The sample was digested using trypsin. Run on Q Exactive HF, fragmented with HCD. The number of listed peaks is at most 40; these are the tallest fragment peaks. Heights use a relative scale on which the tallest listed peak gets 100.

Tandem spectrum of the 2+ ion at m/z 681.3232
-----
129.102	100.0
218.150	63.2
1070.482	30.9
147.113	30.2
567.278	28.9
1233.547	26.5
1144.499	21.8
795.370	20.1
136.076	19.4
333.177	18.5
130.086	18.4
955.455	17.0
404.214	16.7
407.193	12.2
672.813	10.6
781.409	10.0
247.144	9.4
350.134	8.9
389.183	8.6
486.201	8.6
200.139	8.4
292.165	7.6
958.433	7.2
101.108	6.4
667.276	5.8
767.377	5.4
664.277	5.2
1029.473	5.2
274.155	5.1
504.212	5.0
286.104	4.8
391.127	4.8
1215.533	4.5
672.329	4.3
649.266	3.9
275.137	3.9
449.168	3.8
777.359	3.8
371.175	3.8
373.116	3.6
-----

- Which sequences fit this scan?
  KYDC[Propionamide]TIYADAK [strong]

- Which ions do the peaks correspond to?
  101.11: a1, 129.10: y1-H2O, 130.09: y1-NH3, 136.08: Imm-Y, 147.11: y1, 200.14: y2-H2O, 218.15: y2, 274.16: b2-H2O, 275.14: b2-NH3, 292.17: b2, 333.18: y3, 350.13: internal-YAD, 373.12: internal-DC[Propionamide]T-H2O, 389.18: b3-H2O, 391.13: internal-DC[Propionamide]T, 404.21: y4, 407.19: b3, 504.21: internal-DC[Propionamide]TI, 567.28: y5, 664.28: b5-H2O, 672.81: precursor-NH3 2+, 767.38: a6, 777.36: b6-H2O, 781.41: y7, 795.37: b6, 955.46: y8, 958.43: b7, 1029.47: b8, 1070.48: y9, 1144.50: b9, 1215.53: b10, 1233.55: y10